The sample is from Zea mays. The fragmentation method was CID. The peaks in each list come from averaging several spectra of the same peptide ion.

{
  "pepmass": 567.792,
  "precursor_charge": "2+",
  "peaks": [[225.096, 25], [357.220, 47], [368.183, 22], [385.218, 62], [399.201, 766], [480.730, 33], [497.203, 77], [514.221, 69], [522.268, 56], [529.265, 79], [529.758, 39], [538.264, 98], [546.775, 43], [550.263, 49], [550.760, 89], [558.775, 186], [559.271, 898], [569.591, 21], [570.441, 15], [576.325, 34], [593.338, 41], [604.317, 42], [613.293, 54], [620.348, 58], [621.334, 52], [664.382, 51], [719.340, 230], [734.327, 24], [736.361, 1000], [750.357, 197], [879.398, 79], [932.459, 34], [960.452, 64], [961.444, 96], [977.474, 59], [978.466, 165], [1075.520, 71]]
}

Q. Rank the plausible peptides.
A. RVEHVDHSR
Probability: 0.99

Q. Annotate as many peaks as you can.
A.
399.201	y3
514.221	y4
613.293	y5
750.357	y6
879.398	y7
978.466	y8
385.218	b3
522.268	b4
621.334	b5
736.361	b6
960.452	b8
480.730	b8 2+
497.203	y4-NH3
961.444	y8-NH3
368.183	b3-NH3
604.317	b5-NH3
719.340	b6-NH3
357.220	a3
593.338	a5
932.459	a8
558.775	prec-H2O 2+
559.271	prec-NH3 2+
225.096	int. HS

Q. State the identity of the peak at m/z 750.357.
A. The peak at m/z 750.357 is y6: the last 6 residues (HVDHSR), charge 1+.

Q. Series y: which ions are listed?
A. y3, y4, y5, y6, y7 and y8.

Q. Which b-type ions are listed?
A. b3, b4, b5, b6 and b8.

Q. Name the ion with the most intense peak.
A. The ion b6 accounts for m/z 736.361: the first 6 residues (RVEHVD), charge 1+.